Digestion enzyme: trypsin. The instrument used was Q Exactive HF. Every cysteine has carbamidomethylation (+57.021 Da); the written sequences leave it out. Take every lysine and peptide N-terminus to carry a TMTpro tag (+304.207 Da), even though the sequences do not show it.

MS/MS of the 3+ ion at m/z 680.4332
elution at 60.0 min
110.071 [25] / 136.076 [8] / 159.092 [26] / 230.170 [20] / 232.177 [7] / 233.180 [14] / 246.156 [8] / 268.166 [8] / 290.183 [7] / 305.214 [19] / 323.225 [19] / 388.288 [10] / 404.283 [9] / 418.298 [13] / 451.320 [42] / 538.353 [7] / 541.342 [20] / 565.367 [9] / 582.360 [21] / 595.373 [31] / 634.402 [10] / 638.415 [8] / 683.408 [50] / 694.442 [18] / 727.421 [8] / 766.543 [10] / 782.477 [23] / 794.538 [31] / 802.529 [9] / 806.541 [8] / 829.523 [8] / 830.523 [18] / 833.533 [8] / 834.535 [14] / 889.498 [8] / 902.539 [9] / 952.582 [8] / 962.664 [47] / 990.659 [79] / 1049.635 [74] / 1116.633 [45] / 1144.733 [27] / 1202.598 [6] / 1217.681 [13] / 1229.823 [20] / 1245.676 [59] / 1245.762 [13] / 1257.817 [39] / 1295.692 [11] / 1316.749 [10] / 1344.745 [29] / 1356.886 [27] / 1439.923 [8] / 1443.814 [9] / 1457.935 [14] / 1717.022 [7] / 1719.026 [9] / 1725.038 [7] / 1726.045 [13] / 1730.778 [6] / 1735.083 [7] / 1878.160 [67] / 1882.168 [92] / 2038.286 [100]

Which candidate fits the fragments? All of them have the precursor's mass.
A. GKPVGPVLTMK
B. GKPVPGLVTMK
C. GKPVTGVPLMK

The answer is B, GKPVPGLVTMK.

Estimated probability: 99%
Annotated peaks: 990.66: b(4) | 1049.64: y(7) | 683.41: y(3) | 962.66: a(4) | 451.32: y(1) | 1257.82: b(7) | 794.54: b(2) | 1144.73: b(6) | 1356.89: b(8) | 782.48: y(4) | 582.36: y(2) | 1229.82: a(7) | 305.21: tag ion | 830.52: y(10)-H2O²⁺ | 1457.94: b(9) | 1245.76: y(9) | 766.54: a(2) | 952.58: y(6) | 268.17: int. PGL | 1439.92: b(9)-H2O